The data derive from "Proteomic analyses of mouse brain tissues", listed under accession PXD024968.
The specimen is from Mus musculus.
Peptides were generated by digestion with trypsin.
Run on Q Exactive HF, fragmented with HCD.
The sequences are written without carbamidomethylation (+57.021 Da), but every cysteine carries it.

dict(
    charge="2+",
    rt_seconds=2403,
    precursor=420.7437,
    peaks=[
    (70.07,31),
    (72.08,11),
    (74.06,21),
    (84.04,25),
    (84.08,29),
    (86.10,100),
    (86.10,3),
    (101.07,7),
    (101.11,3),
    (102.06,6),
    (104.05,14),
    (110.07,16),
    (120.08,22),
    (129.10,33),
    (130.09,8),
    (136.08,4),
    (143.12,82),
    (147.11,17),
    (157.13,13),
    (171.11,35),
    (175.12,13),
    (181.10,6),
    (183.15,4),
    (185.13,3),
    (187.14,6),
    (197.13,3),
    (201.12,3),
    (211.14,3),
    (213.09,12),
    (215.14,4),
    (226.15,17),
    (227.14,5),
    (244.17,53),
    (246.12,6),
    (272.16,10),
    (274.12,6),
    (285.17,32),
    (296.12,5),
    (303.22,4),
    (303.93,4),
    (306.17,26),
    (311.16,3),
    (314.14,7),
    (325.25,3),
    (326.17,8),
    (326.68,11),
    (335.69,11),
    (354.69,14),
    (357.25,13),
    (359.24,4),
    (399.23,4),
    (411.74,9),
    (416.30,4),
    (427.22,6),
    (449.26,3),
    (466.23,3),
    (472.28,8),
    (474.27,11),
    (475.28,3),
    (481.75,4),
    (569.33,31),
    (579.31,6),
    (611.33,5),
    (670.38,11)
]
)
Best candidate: GLTPDLPK (99%)
PTMs: none; Molecular formula: C38H65N9O12; Theoretical neutral mass: 839.4753 Da; Precursor error: -2.9 ppm; Backbone bonds with an ion: 6 of 7; Neutral mass: 839.473 Da
Marked peaks: 70.07 = imm. P, 74.06 = imm. T, 84.08 = imm. K-17, 86.10 = imm. L/I, 101.11 = imm. K, 129.10 = y1-18, 130.09 = y1-17, 143.12 = a2, 147.11 = y1, 171.11 = b2, 183.15 = int. LP-28, 187.14 = int. LT-28, 197.13 = int. LT-18, 211.14 = int. LP, 213.09 = int. PD, 215.14 = int. LT, 226.15 = y2-18, 227.14 = y2-17, 244.17 = y2, 272.16 = b3, 285.17 = y5^2+, 296.12 = int. TPD-18, 314.14 = int. TPD, 326.17 = int. PDL, 326.68 = y6-18^2+, 335.69 = y6^2+, 357.25 = y3, 411.74 = prec-18^2+, 427.22 = int. LTPD, 466.23 = b5-18, 472.28 = y4, 569.33 = y5, 579.31 = b6-18, 670.38 = y6